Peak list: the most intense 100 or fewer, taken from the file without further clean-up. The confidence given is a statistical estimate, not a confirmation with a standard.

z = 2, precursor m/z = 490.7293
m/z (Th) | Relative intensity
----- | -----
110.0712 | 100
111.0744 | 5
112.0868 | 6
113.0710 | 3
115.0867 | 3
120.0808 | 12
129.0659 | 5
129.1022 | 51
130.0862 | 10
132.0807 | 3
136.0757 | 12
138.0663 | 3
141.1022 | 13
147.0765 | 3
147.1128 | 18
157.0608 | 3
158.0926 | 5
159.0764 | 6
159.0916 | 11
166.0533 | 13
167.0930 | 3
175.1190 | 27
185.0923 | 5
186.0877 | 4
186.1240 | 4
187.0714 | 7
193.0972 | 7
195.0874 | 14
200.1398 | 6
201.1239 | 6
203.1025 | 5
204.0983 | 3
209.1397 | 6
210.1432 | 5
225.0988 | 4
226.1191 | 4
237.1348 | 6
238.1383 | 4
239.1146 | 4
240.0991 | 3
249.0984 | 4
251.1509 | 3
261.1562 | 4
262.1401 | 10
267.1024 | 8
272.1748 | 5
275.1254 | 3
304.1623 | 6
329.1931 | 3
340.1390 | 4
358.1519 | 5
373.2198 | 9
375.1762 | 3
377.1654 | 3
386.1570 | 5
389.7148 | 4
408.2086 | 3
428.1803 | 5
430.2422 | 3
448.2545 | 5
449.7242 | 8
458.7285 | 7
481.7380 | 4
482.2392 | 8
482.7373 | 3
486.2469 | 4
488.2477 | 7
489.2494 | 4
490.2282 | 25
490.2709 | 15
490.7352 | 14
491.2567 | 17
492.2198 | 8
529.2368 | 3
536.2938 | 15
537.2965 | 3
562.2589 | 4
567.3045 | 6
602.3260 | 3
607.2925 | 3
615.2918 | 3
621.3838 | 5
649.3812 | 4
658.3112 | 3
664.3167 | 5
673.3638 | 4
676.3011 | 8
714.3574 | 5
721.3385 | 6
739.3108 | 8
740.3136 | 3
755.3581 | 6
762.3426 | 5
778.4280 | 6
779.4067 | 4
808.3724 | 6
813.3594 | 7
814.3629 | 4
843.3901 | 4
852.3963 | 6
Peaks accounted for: 166.0533 = y1 +M(+15.99); 267.1024 = y2 +T; 843.3901 = y7; 195.0874 = b2 +HG; 358.1519 = b3 +Y; 486.2469 = b4 +K; 714.3574 = b6 +VE; 408.2086 = b7^2 +T; 203.1025 = y2-CH4SO; 340.1390 = b3-H2O; 567.3045 = b5-H2O; 167.0930 = a2; 458.7285 = precursor-CH4SO^2; 448.2545 = int(GYKV); 110.0712 = imm(H); 136.0757 = imm(Y); 111.0744 = imm(H) 13C
Likeliest peptide: HGYKVETM(+15.99) 75%

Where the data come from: Protease: trypsin. Spectra were recorded on Orbitrap Exploris 480 using HCD fragmentation.